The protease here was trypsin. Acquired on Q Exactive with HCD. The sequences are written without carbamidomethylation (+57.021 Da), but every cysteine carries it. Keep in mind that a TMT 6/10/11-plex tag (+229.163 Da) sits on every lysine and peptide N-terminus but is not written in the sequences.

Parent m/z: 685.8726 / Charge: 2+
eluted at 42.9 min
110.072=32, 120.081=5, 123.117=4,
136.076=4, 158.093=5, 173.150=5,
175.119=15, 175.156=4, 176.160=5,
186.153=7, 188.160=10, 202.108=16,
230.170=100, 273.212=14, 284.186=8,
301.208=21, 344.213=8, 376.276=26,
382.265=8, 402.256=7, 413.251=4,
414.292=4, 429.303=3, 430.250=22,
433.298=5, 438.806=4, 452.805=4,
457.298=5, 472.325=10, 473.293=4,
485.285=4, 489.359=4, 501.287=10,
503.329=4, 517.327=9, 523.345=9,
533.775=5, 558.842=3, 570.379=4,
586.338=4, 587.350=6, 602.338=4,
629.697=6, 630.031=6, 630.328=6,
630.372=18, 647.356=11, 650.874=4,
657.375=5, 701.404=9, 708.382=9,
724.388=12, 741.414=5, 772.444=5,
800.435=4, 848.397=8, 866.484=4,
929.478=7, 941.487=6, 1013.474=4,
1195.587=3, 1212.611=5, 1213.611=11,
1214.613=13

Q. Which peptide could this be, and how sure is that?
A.
#1 AEAEW[Dioxidation]FK - very likely, 90%

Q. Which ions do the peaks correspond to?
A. {"120.081": "imm(F)", "230.170": "whole tag", "273.212": "a1", "301.208": "b1", "376.276": "y1", "402.256": "a2", "430.250": "b2", "473.293": "a3", "501.287": "b3", "523.345": "y2", "602.338": "a4", "630.328": "b4", "724.388": "y3-NH3", "741.414": "y3", "848.397": "b5", "941.487": "y5"}

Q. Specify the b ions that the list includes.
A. b1, b2, b3, b4 and b5.

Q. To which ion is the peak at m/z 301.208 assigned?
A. Ion: b1. m/z: 301.208. Corresponds to the first residue (A), charge 1+.

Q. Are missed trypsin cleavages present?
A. None.

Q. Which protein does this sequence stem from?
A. Titin (Ttn, A2ASS6), residues 14818 to 14824.